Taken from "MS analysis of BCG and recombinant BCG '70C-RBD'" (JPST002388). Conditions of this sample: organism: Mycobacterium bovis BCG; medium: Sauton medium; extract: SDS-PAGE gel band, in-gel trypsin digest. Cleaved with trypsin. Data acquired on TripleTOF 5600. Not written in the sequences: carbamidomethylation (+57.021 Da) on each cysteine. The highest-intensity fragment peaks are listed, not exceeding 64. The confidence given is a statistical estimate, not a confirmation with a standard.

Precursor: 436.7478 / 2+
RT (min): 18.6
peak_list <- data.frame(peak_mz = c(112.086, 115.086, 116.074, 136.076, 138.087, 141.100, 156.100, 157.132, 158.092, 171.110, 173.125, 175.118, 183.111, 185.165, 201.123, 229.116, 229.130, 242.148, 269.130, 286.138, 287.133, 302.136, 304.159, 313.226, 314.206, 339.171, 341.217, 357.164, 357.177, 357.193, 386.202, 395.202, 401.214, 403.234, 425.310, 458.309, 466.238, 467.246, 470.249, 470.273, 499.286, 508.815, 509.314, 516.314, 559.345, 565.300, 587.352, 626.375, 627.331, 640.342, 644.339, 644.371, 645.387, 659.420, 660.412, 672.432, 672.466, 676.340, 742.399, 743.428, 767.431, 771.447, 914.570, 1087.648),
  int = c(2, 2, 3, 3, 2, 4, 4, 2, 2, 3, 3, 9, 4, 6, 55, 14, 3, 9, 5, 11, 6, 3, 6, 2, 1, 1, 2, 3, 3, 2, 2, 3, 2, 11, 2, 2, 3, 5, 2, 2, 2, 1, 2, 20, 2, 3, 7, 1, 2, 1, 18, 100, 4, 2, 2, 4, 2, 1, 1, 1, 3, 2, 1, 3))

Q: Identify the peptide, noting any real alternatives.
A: DLGALVER (confidence 0.90)

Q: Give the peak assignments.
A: 644.371 (y6) | 201.123 (a2) | 516.314 (y4) | 229.116 (b2) | 286.138 (b3) | 403.234 (y3) | 175.118 (y1) | 242.148 (internal LGA) | 587.352 (y5) | 287.133 (y2-NH3) | 304.159 (y2) | 357.177 (b4) | 386.202 (y3-NH3) | 112.086 (immonium R-NH3) | 499.286 (y4-NH3) | 158.092 (y1-NH3) | 341.217 (internal GALV) | 339.171 (b4-H2O)

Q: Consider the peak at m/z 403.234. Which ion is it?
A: The peak at m/z 403.234 comes from y3, that is, the last 3 residues (VER), charge 1+.